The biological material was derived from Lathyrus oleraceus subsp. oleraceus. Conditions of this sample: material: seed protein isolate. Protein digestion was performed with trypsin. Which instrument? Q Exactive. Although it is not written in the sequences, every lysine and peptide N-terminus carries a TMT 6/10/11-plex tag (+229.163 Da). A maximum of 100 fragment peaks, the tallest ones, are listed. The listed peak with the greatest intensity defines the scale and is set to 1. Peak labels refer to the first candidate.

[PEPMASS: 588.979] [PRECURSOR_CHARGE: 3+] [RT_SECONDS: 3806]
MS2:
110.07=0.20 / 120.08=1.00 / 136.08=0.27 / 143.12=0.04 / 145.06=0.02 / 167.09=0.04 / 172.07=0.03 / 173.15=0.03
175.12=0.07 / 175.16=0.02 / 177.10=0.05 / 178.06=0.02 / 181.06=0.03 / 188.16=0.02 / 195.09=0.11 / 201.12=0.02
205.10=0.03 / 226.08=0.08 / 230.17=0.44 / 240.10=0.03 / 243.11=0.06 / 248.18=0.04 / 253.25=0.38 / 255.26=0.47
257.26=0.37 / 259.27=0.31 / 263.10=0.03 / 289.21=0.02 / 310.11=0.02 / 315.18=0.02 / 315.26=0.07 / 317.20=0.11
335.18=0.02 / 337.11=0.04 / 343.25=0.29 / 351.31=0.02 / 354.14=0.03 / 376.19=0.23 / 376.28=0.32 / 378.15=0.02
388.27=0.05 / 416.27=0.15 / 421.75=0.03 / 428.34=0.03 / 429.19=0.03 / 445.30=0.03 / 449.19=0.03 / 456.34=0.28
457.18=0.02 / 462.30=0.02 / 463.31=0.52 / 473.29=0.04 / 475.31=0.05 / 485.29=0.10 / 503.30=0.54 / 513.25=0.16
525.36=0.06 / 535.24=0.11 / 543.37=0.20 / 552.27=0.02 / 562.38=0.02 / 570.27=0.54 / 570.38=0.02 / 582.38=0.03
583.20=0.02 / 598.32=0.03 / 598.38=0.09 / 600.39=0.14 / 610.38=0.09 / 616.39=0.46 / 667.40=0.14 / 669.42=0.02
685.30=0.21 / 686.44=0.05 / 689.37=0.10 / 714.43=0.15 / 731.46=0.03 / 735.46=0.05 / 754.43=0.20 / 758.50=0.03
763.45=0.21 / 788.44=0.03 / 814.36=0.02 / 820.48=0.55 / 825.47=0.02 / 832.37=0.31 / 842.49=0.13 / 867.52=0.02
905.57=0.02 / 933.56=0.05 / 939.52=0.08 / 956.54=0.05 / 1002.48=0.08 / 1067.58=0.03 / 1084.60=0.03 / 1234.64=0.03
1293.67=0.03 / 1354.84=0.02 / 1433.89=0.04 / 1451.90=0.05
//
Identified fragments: H immonium (110.07); F immonium (120.08); internal GS (145.06); internal GH-28 (167.09); y1 (175.12); internal FG-28 (177.10); internal GH (195.09); internal SL (201.12); internal FG (205.10); whole tag (230.17); internal FD (263.10); a1 (289.21); internal DGH (310.11); b1 (317.20); y4 (376.19); a2 (388.27); b2 (416.27); internal FDGH (457.18); a3 (475.31); b3-18 (485.29); b3 (503.30); y5 (513.25); y6-18 (552.27); y6 (570.27); b4-18 (598.38); b4 (616.39); y7 (685.30); a5 (735.46); b5 (763.45); y8-18 (814.36); b6 (820.48); y8 (832.37); a7 (905.57); b7 (933.56); y10 (1002.48)
Likeliest peptide: SVSLFGIFDGHGGSR - high
Modifications: only the fixed ones
Chemical formula: C76[13C]4H122N21[15N]O23
Calculated monoisotopic mass: 1763.9158 Da
Share of listed intensity explained: 50%
Bond coverage: 12 of 14
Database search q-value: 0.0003
Taxon: Pisum sativum
Observed mass: 1763.915 Da
Residues whose order the peaks leave open: G12-S14